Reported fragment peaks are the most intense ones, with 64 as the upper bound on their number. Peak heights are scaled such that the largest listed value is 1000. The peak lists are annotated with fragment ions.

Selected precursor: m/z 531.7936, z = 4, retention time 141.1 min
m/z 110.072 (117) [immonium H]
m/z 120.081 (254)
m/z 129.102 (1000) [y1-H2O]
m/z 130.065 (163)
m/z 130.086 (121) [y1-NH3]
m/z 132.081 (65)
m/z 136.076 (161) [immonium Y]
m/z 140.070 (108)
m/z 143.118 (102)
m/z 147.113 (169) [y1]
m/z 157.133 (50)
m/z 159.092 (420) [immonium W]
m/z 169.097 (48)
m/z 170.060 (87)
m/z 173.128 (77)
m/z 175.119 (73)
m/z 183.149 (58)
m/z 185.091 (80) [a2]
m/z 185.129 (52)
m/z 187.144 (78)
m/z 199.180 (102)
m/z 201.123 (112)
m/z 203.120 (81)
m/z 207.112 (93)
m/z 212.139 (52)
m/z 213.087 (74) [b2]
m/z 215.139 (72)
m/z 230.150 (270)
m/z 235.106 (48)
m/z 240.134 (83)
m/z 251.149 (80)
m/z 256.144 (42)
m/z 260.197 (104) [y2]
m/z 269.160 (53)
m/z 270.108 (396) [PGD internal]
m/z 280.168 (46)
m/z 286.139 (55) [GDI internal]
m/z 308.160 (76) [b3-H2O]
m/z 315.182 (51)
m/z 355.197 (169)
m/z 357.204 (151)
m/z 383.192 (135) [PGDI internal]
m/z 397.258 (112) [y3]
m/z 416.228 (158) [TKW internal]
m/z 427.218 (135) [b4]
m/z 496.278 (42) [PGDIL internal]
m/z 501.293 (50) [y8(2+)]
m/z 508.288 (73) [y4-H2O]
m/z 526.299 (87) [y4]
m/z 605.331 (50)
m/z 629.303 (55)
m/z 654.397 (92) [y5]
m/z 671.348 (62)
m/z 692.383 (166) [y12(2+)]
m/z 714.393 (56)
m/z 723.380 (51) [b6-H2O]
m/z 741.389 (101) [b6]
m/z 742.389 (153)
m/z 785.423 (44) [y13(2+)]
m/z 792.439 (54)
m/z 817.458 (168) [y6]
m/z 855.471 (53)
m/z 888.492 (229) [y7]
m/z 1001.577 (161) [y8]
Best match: [Gln->pyro-Glu]-QTITKWPGDILAYKEHLK [0.99]
Formula: C100H154N24O27; Backbone bonds with an ion: 12 of 17; From protein: ATP-binding cassette sub-family F member 2 (ABCF2, Q9UG63); Protein positions: 589-606

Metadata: Origin (species): Homo sapiens. Recorded for this sample: material: fibroblast cells; treatment: interleukin 1-beta; extract: nuclear protein fraction; method: data-dependent LC-MS/MS, Q Exactive, label-free. The protein sample was treated with trypsin for digestion. Fragmentation = HCD.